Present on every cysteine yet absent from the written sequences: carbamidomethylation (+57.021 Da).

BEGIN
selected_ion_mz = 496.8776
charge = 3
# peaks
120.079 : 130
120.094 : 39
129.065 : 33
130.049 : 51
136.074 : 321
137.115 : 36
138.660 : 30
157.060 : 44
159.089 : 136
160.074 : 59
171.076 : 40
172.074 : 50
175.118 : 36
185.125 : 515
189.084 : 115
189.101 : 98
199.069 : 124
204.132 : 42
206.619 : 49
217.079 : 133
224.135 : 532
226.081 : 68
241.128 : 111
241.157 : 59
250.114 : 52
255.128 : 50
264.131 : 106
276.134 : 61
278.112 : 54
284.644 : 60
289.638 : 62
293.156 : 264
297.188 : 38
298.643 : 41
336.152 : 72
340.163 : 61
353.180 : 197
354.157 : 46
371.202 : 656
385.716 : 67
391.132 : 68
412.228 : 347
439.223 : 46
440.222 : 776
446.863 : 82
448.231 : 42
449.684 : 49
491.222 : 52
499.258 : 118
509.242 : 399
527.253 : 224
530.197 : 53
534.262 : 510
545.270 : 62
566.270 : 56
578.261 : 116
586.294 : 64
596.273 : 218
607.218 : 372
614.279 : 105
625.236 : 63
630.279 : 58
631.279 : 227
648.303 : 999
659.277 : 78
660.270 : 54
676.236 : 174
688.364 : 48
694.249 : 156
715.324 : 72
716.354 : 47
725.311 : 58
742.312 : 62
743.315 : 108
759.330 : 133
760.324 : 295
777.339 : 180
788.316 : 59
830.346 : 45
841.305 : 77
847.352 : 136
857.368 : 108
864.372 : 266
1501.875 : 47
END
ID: R[Label:13C(6)15N(4)]GS[Phospho]FSSENYWR[Label:13C(6)15N(4)], probability 0.99
Modified residues: a heavy SILAC label on R1, phosphorylation on S3 and a heavy SILAC label on R11; Chemical formula: C49[13C]12H86N11[15N]8O22P; Monoisotopic mass: 1487.6098 Da; Error: +0.8 ppm; Explained intensity: 66%; Bond coverage: 8 of 10; Source protein: RNA demethylase ALKBH5 (ALKBH5, Q6P6C2); Protein positions: 359-369
Fragment annotation: 120.079 = imm. F, 136.074 = imm. Y, 159.089 = imm. W, 185.125 = y1, 189.084 = SE-28 internal, 199.069 = SE-18 internal, 217.079 = SE internal, 224.135 = b2, 250.114 = NY-28 internal, 264.131 = b5-98^2, 278.112 = NY internal, 293.156 = b3-98, 371.202 = y2, 391.132 = b3, 440.222 = b4-98, 527.253 = b5-98, 534.262 = y3, 607.218 = b5-18, 614.279 = b6-98, 625.236 = b5, 631.279 = y4-17, 648.303 = y4, 694.249 = b6-18, 743.315 = b7-98, 759.330 = y5-18, 760.324 = y5-17, 777.339 = y5, 841.305 = b7, 847.352 = y6-17, 857.368 = b8-98, 864.372 = y6

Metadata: The sample analysed here came from Homo sapiens. The instrument used was Orbitrap Fusion.